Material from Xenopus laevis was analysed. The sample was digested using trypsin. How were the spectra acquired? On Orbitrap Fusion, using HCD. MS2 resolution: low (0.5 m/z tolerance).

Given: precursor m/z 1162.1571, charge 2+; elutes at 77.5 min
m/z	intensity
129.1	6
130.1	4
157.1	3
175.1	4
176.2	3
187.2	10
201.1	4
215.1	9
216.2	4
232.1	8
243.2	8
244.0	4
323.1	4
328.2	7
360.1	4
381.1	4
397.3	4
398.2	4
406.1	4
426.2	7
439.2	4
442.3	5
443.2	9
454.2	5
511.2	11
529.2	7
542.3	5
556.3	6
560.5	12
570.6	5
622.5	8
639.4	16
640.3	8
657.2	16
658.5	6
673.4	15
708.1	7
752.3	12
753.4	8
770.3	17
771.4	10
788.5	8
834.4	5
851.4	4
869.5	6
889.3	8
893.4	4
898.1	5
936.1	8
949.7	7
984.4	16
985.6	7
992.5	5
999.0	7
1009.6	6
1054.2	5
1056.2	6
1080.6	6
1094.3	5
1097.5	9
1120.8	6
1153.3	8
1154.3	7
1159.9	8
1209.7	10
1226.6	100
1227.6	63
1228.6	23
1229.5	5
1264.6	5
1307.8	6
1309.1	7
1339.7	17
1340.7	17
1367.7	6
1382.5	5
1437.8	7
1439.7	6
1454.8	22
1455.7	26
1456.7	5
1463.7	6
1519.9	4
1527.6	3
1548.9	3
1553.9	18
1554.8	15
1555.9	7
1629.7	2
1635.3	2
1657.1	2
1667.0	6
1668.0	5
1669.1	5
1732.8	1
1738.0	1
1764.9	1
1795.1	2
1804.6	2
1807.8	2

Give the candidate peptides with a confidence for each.
TILSNQIVDIPQNVDISLKGR, probability 99%

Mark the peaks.
175.1	y1+
232.1	y2+
360.1	y3+
560.5	y5+
673.4	y6+
788.5	y7+
1226.6	y11+
1339.7	y12+
1454.8	y13+
1553.9	y14+
1667.0	y15+
898.1	y16++
215.1	b2+
328.2	b3+
529.2	b5+
657.2	b6+
770.3	b7+
984.4	b9+
1097.5	b10+
157.1	y1-H2O+
542.3	y5-H2O+
1209.7	y11-NH3+
1437.8	y13-NH3+
397.3	b4-H2O+
511.2	b5-H2O+
639.4	b6-H2O+
752.3	b7-H2O+
851.4	b8-H2O+
1080.6	b10-NH3+
187.2	a2+
771.4	b7+ M+1
1227.6	y11+ M+1
1340.7	y12+ M+1
1554.8	y14+ M+1
1668.0	y15+ M+1

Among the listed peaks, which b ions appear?
b2, b3, b5, b6, b7, b9 and b10.

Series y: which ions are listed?
y1, y2, y3, y5, y6, y7, y11, y12, y13, y14, y15 and y16.

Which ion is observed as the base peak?
At m/z 1226.6 the ion is y11+, which denotes the last 11 residues (PQNVDISLKGR), charge 1+.